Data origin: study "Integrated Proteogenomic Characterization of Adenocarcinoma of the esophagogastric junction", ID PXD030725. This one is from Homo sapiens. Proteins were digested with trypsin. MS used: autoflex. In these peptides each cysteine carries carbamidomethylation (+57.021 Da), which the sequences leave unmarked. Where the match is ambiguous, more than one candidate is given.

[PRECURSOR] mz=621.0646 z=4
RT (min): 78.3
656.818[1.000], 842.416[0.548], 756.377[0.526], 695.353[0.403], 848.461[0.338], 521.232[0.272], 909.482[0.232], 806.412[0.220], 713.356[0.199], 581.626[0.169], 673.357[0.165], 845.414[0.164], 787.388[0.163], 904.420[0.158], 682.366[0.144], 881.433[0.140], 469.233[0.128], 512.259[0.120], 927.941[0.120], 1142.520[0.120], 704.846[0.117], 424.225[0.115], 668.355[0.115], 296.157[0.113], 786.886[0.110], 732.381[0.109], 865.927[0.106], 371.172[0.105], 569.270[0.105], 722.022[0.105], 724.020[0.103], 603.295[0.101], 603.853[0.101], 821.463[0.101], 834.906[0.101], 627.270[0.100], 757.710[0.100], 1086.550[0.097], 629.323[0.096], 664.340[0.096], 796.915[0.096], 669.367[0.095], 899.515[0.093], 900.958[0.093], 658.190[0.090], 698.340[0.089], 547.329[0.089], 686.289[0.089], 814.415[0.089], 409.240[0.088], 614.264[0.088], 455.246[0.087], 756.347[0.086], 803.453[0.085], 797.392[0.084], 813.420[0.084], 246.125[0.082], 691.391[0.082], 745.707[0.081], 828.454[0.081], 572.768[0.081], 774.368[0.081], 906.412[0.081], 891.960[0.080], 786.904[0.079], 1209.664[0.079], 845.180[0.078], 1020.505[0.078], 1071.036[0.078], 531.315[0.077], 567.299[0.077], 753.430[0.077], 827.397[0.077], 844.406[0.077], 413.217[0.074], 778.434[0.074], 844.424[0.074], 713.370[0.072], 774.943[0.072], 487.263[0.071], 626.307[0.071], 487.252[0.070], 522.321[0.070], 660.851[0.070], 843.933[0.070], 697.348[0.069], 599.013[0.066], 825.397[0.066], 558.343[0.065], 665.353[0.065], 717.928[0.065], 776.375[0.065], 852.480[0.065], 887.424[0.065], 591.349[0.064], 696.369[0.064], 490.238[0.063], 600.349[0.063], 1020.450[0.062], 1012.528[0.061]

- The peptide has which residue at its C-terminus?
  Residue: lysine (K).

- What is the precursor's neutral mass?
  Take the m/z, subtract 1.00728, multiply what remains by 4, and you get 2480.229 Da.

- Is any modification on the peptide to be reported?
  No, nothing to report.

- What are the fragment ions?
  TPP internal 296.157, PLC internal 371.172, b4 409.240, y9^2 521.232, b5 522.321, y12^2 656.818, b6-H2O 664.340, b6 682.366, PPLCLN internal 695.353, y13-NH3^2 704.846, y13^2 713.356, y19^3 724.020, y7-NH3 756.347, y20^3 756.377, y14^2 786.904, y15-H2O^2 834.906, y15^2 843.933, y16-NH3^2 891.960, y8 904.420, b8 909.482, y10 1142.520

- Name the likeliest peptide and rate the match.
  LTPPLCLNFLGLTHMDSSISHK - 99%

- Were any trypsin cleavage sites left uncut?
  Zero.